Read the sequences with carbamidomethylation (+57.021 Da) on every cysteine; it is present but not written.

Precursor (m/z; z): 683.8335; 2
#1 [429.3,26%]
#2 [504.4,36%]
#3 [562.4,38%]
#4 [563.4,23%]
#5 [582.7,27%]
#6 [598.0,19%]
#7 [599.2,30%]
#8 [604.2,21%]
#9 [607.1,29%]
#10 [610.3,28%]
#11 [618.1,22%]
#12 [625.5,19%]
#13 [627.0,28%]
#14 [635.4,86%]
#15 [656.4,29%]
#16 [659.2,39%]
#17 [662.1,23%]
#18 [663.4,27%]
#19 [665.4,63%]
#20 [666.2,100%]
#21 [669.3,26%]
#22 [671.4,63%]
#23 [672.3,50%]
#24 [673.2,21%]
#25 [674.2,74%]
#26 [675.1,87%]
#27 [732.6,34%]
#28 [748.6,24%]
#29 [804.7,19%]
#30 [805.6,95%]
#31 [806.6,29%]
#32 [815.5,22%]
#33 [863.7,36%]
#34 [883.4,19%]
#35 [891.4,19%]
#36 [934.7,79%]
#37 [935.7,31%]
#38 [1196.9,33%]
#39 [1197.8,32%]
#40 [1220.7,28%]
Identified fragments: [(504.4, "y4"), (562.4, "b5"), (599.2, "y10^2"), (635.4, "y5"), (675.1, "precursor-18^2"), (732.6, "b7"), (748.6, "y6"), (805.6, "y7"), (806.6, "y7 iso1"), (863.7, "b8"), (934.7, "y8"), (935.7, "y8 iso1"), (1196.9, "y10"), (1220.7, "b11")]
Proposed peptide: GLDFEGLMEDLK [99%]
Calculated mass: 1365.6486 Da; Mass error: +2.8 ppm; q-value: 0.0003; Measured neutral mass: 1365.652 Da

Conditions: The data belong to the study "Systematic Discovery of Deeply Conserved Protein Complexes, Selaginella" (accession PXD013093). The analysed material came from Selaginella moellendorffii. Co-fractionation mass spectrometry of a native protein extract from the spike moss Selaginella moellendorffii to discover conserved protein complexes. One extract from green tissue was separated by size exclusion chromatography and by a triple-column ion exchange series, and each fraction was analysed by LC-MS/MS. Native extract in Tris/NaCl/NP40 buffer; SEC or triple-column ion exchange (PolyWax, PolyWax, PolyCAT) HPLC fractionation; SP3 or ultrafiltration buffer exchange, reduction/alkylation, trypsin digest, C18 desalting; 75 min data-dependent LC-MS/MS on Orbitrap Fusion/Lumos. The sample: run type: fraction series; material: green tissue; extract: native protein extract, size exclusion chromatography; fraction: SEC fraction 30. Protein cleavage by trypsin. Note that the instrument was Orbitrap Fusion Lumos. MS2 resolution: low (0.5 m/z tolerance).